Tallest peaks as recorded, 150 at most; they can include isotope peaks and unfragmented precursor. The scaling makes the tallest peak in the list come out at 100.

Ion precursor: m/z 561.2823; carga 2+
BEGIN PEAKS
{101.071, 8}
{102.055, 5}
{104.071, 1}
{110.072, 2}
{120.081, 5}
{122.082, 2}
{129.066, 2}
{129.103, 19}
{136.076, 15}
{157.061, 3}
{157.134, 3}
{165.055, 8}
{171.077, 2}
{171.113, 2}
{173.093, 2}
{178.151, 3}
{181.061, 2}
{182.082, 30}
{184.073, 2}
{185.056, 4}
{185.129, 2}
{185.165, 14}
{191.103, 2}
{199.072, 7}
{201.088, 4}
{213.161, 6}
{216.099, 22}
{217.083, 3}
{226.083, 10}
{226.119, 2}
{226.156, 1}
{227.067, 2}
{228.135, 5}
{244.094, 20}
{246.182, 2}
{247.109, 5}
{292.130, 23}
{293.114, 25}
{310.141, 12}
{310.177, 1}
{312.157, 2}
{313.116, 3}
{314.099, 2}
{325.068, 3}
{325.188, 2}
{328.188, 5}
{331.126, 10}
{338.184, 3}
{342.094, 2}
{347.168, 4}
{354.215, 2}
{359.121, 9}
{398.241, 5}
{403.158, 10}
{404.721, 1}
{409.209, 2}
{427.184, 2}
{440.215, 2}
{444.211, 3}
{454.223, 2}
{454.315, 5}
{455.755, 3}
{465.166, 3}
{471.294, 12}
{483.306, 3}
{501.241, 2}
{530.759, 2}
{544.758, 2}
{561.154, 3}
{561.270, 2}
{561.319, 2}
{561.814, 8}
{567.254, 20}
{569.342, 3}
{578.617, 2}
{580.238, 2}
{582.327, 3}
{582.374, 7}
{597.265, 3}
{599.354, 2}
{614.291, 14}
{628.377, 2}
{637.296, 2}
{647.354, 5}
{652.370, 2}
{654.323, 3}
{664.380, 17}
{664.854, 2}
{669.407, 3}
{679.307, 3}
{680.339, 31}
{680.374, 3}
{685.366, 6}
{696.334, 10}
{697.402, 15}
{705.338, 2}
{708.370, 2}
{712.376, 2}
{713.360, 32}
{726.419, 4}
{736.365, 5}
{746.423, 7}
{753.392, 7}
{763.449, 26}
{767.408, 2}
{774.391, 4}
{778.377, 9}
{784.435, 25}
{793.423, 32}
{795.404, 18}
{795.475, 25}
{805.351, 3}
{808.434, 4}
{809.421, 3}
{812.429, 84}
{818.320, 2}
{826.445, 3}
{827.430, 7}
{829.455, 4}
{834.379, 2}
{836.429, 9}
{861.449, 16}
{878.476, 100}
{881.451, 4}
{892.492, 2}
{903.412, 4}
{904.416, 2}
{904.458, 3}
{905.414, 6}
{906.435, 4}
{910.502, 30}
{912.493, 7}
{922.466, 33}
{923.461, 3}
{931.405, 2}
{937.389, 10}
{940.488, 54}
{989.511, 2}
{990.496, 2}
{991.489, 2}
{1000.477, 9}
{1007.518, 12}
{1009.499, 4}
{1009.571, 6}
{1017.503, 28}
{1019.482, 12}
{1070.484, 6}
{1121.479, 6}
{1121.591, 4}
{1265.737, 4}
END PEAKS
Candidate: NEDVRVVQY
Confidence in the match: near certain, 99%
Modified residues: none; Chemical formula: C48H76N14O17; Calculated mass: 1120.5513 Da; Mass error: -1.1 ppm; Explained intensity: 51%; Cleavages seen: 8 of 8; Precursor neutral mass: 1120.550 Da
Fragment annotation:
182.082	y1
310.141	y2
409.209	y3
664.380	y5
763.449	y6
878.476	y7
1007.518	y8
244.094	b2
359.121	b3
614.291	b5
713.360	b6
812.429	b7
940.488	b8
292.130	y2-H2O
293.114	y2-NH3
647.354	y5-NH3
746.423	y6-NH3
861.449	y7-NH3
989.511	y8-H2O
990.496	y8-NH3
226.083	b2-H2O
227.067	b2-NH3
342.094	b3-NH3
597.265	b5-NH3
696.334	b6-NH3
795.404	b7-NH3
216.099	a2
331.126	a3
685.366	a6
784.435	a7
912.493	a8
228.135	internal-VQ
454.315	internal-VRVV
483.306	internal-RVVQ
101.071	imm(Q)
102.055	imm(E)
136.076	imm(Y)
Looks chimeric with: NSELLNDRY/2 at m/z 562.27, with y2 338.184, b4 444.211, y4 567.254, y5 680.339, y6 793.423, y7 922.466, y8 1009.499

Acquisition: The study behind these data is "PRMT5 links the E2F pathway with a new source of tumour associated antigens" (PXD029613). Source species: Homo sapiens. Immunopeptidomics of HLA class I peptides from HCT116 colon cancer cells treated with the PRMT5 inhibitor T1-44 or DMSO vehicle. The aim is to find retained-intron-derived peptides presented on MHC class I after PRMT5 inhibition. Sample details: strain: HCT116; material: colon cancer cells. Enzyme: none (no digestion step). Source instrument: Orbitrap Fusion Lumos.